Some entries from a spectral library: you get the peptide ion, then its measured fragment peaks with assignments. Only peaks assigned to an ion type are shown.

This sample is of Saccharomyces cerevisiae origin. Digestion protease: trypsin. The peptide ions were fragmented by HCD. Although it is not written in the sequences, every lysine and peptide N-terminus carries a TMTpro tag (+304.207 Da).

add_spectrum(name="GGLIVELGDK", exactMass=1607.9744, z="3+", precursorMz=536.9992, msms=[(171.112,2,"GL internal"),(201.123,3,"VE-CO internal"),(215.138,4,"EL-CO internal"),(225.123,3,"EL-H2O internal"),(229.118,9,"VE internal"),(243.133,2,"EL internal"),(283.676,1,"y2^2"),(286.139,2,"LGD internal"),(305.214,5,"intact tag"),(362.235,2,"b1"),(368.730,1,"y4^2"),(419.257,7,"b2"),(451.320,34,"y1"),(504.346,8,"a3"),(532.341,58,"b3"),(566.347,27,"y2"),(605.357,3,"y3-H2O"),(617.431,7,"a4"),(623.368,64,"y3"),(645.425,100,"b4"),(716.499,2,"a5"),(736.452,15,"y4"),(744.494,31,"b5"),(845.541,3,"a6"),(847.483,3,"y5-H2O"),(865.494,6,"y5"),(873.536,35,"b6"),(964.564,1,"y6")])
Chance of being right: 99%

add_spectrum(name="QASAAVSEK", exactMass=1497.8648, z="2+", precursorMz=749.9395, msms=[(301.151,3,"ASAA internal"),(305.214,24,"intact tag"),(405.278,16,"a1"),(433.273,74,"b1"),(451.320,51,"y1"),(476.316,8,"a2"),(504.311,39,"b2"),(563.348,6,"a3"),(573.332,5,"b3-H2O"),(580.363,25,"y2"),(591.343,36,"b3"),(634.385,11,"a4"),(644.369,7,"b4-H2O"),(649.384,4,"y3-H2O"),(662.380,54,"b4"),(667.395,96,"y3"),(705.421,9,"a5"),(733.417,100,"b5"),(740.935,15,"p-H2O^2"),(741.427,10,"p-NH3^2"),(766.463,41,"y4"),(804.490,10,"a6"),(832.485,97,"b6"),(837.500,41,"y5"),(901.506,6,"b7-H2O"),(908.537,27,"y6"),(919.517,28,"b7"),(977.558,3,"y7-H2O"),(995.569,42,"y7"),(1020.564,4,"a8"),(1030.549,12,"b8-H2O"),(1048.560,32,"b8"),(1066.604,52,"y8")])
Chance of being right: 99%

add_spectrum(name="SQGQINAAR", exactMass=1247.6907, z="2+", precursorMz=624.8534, msms=[(158.092,24,"y1-NH3"),(175.118,85,"y1"),(229.129,16,"y2-NH3"),(246.156,9,"y2"),(299.170,7,"GQI internal"),(305.214,12,"intact tag"),(314.145,8,"QGQ internal"),(317.193,9,"y3"),(392.247,24,"b1"),(414.209,22,"y4-NH3"),(431.236,10,"y4"),(520.305,30,"b2"),(577.326,12,"b3"),(615.848,25,"p-H2O^2"),(616.342,11,"p-NH3^2"),(677.388,14,"a4"),(705.385,100,"b4"),(729.399,21,"y7"),(818.469,30,"b5"),(857.459,28,"y8"),(932.513,23,"b6"),(1003.549,28,"b7")])
Chance of being right: 99%

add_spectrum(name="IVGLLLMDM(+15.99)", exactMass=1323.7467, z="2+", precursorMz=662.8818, msms=[(166.053,33,"y1"),(217.082,14,"y2-CH4SO"),(227.175,4,"LL internal"),(263.069,19,"y2-H2O"),(281.080,48,"y2"),(305.213,9,"intact tag"),(360.158,8,"LMD internal"),(390.303,11,"a1"),(412.121,23,"y3"),(418.299,37,"b1"),(517.368,15,"b2"),(574.388,39,"b3"),(659.479,15,"a4"),(687.472,100,"b4"),(772.560,7,"a5"),(800.556,95,"b5"),(913.641,25,"b6")])
Chance of being right: 99%